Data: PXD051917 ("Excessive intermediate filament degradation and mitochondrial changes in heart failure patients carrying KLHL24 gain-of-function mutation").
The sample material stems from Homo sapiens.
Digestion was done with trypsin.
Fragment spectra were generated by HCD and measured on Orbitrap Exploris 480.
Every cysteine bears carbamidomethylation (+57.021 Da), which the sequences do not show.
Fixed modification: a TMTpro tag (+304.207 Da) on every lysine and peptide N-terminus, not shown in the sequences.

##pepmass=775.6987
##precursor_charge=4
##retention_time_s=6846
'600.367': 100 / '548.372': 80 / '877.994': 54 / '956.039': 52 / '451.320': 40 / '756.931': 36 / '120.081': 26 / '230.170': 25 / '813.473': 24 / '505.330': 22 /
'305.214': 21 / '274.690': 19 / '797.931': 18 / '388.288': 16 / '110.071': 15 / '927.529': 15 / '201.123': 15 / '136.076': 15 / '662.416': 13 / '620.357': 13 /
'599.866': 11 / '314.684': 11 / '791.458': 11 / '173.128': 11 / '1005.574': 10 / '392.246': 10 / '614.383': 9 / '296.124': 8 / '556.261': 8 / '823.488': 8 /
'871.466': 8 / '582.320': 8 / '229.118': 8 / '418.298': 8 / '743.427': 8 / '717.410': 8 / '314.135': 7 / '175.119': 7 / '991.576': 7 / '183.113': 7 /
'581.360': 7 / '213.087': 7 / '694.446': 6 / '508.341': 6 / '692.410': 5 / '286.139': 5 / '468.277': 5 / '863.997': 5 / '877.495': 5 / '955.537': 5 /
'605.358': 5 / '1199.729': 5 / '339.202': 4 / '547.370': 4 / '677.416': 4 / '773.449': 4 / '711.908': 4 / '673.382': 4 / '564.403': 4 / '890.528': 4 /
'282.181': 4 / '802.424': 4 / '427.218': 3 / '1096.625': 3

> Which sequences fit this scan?
SIDFKPSEIEVGVVTVENPK
Estimated confidence: almost certain
Other possibilities: nothing close

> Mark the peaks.
120.081 imm. F; 173.128 int(VT-CO); 183.113 int(VT-H2O); 201.123 int(VT); 229.118 int(ID); 274.690 y2(2+); 286.139 int(EVG); 296.124 int(PSE-H2O); 305.214 whole tag; 314.135 int(PSE); 392.246 b1; 427.218 int(PSEI); 451.320 y1; 505.330 b2; 548.372 y2; 556.261 int(PSEIE); 600.367 b5(2+); 620.357 b3; 662.416 y3; 692.410 b7(2+); 756.931 b8(2+); 773.449 y4-H2O; 791.458 y4; 813.473 b9(2+); 877.994 b10(2+); 890.528 y5; 927.529 b11(2+); 956.039 b12(2+); 991.576 y6; 1005.574 b13(2+); 1096.625 b15-H2O(2+); 1199.729 b5